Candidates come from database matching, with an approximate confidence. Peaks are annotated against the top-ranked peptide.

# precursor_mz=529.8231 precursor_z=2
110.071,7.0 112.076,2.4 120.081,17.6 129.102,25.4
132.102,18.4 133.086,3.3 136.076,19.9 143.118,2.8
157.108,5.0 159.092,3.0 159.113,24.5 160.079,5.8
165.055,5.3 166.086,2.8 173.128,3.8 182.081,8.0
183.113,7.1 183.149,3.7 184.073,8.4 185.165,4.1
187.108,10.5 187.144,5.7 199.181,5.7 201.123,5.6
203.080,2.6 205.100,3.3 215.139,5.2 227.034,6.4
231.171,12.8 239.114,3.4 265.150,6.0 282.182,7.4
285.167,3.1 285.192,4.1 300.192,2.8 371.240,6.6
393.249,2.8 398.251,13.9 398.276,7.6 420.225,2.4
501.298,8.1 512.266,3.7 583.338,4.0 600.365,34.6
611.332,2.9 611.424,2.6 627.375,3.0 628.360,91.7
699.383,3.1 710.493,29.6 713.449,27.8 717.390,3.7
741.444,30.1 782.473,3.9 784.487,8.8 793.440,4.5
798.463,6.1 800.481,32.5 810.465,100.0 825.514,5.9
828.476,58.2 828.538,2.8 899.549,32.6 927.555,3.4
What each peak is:
- 132.102: y1
- 231.171: y2
- 285.167: b2
- 398.251: b3
- 265.150: b4(2+)
- 628.360: b5
- 741.444: b6
- 828.476: b7
- 300.192: y3-18
- 512.266: b4-17
- 611.332: b5-17
- 810.465: b7-18
- 600.365: a5
- 713.449: a6
- 800.481: a7
- 159.113: internal SV-28
- 173.128: internal IS-28
- 183.113: internal IS-18
- 187.108: internal SV
- 201.123: internal IS
Peptide candidates:
#1 RQIMVISVL: 99%
Mods: none; Molecular formula: C47H87N13O12S; Theoretical neutral mass: 1057.6318 Da; Precursor mass error: -0.1 ppm; Backbone bonds with an ion: 7 of 8; Species: Homo sapiens; Observed mass: 1057.632 Da; Order not fixed by the main ion series: R1-Q2

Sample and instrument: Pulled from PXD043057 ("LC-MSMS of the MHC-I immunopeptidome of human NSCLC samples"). Source species: Homo sapiens. Experimental condition: material: lung tumor tissue; clinical group: non-small cell lung carcinoma; extract: MHC class I immunoprecipitation (W6/32), eluted peptides. The analysis was done without digesting the sample with a protease. MS instrument: orbitrap.